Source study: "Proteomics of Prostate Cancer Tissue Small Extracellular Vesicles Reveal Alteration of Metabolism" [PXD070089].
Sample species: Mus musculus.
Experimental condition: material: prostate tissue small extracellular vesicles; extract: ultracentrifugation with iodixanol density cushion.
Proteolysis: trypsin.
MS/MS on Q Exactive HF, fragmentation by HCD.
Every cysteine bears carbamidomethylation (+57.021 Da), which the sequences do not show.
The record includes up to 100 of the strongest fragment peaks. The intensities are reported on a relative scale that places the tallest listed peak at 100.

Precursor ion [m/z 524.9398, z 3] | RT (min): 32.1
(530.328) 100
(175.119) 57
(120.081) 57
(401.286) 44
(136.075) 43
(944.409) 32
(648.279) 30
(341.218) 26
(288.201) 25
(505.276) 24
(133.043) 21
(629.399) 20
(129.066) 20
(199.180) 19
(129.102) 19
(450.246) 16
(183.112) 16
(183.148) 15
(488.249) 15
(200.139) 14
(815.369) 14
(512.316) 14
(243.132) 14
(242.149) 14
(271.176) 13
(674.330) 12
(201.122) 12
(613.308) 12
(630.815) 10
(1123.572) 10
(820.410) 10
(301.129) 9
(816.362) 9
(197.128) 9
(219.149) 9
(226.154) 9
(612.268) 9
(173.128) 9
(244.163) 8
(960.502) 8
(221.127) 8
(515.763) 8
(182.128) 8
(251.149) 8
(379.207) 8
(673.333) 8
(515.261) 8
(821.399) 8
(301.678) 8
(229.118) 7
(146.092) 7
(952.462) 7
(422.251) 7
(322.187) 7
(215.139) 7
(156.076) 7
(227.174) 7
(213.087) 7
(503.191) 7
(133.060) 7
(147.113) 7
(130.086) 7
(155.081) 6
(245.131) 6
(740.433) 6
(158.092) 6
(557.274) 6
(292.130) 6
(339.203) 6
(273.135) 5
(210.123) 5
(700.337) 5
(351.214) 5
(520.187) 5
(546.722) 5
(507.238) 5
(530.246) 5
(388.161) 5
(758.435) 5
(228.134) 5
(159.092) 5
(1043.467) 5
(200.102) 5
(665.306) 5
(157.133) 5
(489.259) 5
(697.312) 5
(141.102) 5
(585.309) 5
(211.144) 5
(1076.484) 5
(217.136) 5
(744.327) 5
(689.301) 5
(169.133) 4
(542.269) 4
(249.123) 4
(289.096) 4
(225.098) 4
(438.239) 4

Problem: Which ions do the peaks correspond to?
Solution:
- 129.07: b2
- 136.08: Imm-Y
- 158.09: y1-NH3
- 175.12: y1
- 200.10: b3
- 242.15: internal GAL
- 271.18: y2-NH3
- 288.20: y2
- 322.19: internal ALH
- 379.21: internal GALH
- 388.16: internal HYS
- 401.29: y3
- 422.25: a5
- 450.25: b5
- 503.19: internal HYSD
- 512.32: y4-H2O
- 530.33: y4
- 613.31: b6
- 629.40: y5
- 630.82: y10(2+)
- 700.34: b7
- 740.43: y6-H2O
- 758.44: y6
- 815.37: b8
- 944.41: b9
- 960.50: y8
- 1043.47: b10
- 1123.57: y9

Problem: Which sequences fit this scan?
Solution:
  AGALHYSDEVEIIR	firm

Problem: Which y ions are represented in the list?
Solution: y1, y2, y3, y4, y5, y6, y8, y9 and y10.